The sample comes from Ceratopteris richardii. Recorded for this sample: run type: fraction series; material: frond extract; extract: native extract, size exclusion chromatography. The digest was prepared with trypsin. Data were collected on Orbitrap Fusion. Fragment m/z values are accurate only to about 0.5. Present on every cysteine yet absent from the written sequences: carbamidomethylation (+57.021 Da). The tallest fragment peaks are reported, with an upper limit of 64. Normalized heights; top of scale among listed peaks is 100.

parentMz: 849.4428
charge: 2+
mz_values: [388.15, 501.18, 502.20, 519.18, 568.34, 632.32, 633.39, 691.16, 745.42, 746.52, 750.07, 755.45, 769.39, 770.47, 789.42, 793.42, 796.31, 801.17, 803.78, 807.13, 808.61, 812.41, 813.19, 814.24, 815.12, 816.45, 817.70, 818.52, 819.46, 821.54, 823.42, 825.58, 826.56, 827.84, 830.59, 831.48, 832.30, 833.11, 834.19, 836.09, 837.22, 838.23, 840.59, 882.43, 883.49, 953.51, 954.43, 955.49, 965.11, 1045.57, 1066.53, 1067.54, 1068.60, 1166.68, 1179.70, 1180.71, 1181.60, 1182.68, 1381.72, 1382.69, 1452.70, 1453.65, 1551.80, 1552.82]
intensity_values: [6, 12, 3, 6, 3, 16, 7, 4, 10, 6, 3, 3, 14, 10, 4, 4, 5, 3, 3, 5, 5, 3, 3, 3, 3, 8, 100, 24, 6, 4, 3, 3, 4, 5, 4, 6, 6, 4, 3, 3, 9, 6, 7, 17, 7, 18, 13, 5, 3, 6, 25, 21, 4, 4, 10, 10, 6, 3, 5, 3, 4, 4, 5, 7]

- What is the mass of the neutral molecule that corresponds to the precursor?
  Taking the proton mass 1.00728 off the m/z and then multiplying by 2 gives 1696.871 Da.

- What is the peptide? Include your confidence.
  (+42.01)-M(+15.99)ESLILALHDAEAVK 0.99

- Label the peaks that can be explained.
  [(1066.53, "b9 or y10"), (953.51, "y9"), (882.43, "y8"), (632.32, "b5 or y6"), (769.39, "y7"), (954.43, "y9+i"), (501.18, "b4-H2O"), (1179.70, "y11"), (745.42, "b6"), (816.45, "b7"), (883.49, "y8+i"), (840.59, "precursor-H2O^2"), (388.15, "b3-H2O"), (519.18, "b4"), (1181.60, "b10"), (746.52, "b6+i"), (1551.80, "b14"), (1381.72, "b12"), (1453.65, "b13+i"), (1452.70, "b13"), (1182.68, "b10+i"), (1382.69, "b12+i")]

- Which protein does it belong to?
  Uridine 5'-monophosphate synthase (KP509_27G060200, A0A8T2RIA9), residues 1 to 15.

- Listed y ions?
  y7, y8, y9 and y11.

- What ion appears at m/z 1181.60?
  You are looking at b10 at m/z 1181.60, which corresponds to the first 10 residues (MESLILALHD), charge 1+.

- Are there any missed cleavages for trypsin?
  Missed cleavages: none.